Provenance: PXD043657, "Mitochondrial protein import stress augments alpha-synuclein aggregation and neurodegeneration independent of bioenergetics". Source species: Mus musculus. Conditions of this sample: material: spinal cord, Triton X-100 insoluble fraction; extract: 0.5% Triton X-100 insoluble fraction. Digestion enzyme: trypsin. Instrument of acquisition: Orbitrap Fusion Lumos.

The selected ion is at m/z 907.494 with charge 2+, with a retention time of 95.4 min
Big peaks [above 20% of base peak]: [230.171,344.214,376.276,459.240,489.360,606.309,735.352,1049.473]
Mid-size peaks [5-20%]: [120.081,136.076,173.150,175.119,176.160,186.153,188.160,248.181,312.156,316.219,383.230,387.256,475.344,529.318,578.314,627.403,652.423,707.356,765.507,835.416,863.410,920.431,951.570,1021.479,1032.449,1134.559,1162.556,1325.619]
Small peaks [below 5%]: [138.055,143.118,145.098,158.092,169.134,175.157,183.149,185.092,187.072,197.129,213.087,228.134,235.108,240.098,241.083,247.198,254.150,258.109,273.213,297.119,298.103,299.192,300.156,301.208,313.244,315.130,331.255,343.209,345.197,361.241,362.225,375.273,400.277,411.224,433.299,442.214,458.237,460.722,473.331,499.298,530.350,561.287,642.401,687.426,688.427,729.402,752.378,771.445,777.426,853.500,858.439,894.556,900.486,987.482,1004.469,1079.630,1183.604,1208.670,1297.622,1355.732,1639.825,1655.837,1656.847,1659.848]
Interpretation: (tmt)-NDFEQGELYLK(tmt)
Reliability: 99%
PTMs: a TMT 6/10/11-plex tag on the N-terminus and a TMT 6/10/11-plex tag on K11
Formula: C77[13C]8H130N16[15N]2O25
Stretches of unproven order: none
Matched peaks: 376.276: y1; 489.360: y2; 652.423: y3; 765.507: y4; 894.556: y5; 951.570: y6; 1079.630: y7; 1208.670: y8; 1355.732: y9; 344.214: b1; 459.240: b2; 606.309: b3; 735.352: b4; 863.410: b5; 920.431: b6; 1049.473: b7; 1162.556: b8; 1325.619: b9; 442.214: b2-17; 1032.449: b7-17; 316.219: a1; 578.314: a3; 707.356: a4; 835.416: a5; 1021.479: a7; 1134.559: a8; 1297.622: a9; 187.072: int. GE; 240.098: int. EQ-18; 258.109: int. EQ; 297.119: int. EQG-18; 300.156: int. GEL; 315.130: int. EQG; 120.081: imm. F; 136.076: imm. Y; 230.171: whole tag